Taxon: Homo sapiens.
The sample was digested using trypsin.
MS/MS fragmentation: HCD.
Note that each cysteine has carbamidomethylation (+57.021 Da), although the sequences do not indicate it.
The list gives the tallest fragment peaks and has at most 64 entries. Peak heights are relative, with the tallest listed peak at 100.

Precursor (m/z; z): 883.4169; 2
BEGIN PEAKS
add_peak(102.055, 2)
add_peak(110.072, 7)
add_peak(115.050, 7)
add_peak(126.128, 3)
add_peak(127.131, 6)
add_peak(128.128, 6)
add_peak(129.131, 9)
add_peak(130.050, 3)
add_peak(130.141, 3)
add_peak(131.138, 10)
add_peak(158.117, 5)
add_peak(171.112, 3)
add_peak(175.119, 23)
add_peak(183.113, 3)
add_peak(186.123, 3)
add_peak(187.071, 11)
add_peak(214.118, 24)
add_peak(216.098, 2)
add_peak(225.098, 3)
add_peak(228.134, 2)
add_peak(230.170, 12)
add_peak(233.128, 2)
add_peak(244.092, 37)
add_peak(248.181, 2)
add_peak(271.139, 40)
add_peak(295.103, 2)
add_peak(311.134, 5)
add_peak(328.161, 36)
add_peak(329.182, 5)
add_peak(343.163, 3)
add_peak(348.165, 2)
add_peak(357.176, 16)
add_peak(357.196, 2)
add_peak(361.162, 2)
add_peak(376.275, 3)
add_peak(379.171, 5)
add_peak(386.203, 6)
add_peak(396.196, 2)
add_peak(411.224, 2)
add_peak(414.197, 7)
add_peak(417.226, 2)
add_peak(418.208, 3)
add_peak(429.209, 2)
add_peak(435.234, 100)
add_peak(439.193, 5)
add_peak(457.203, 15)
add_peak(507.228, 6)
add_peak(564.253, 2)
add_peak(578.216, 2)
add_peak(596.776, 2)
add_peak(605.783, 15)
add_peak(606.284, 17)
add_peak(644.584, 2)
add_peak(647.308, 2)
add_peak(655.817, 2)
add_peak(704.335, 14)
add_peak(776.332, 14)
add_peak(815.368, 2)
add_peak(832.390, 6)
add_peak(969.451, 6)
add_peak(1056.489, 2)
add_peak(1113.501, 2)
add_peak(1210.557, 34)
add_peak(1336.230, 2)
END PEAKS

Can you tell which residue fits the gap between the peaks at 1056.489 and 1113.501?
Subtraction gives 57.012, which matches the residue mass of glycine (G) (57.021).

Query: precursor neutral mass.
1764.819 Da, calculated as (m/z − 1.00728) × 2.

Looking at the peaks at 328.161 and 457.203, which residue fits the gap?
Observed difference: 129.042. Matching residue: glutamate (E). Residue mass: 129.043.

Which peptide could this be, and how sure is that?
[Carbamyl]-GLGGEVPGSHQGPDPYR [high, 99%]

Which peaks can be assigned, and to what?
y3: 435.234
b3: 271.139
int(GGE): 244.092
b4: 328.161
y11: 1210.557
b2: 214.118
y1: 175.119
y11++ iso1: 606.284
int(LGGE): 357.176
b5: 457.203
y11++: 605.783
y6: 704.335
int(GE): 187.071
int(GG): 115.050
H immonium: 110.072
y7: 832.390
int(PGSHQ): 507.228
y8: 969.451
int(PGSH): 379.171
b5-H2O: 439.193
y3-NH3: 418.208
int(SH): 225.098
int(LG): 171.112
a2: 186.123
int(LGG): 228.134
y10: 1113.501
y7-NH3: 815.368
y5: 647.308
y11-H2O++: 596.776
int(PGSHQG): 564.253
E immonium: 102.055
y9: 1056.489
y3-H2O: 417.226
a5: 429.209

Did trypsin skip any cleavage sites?
None.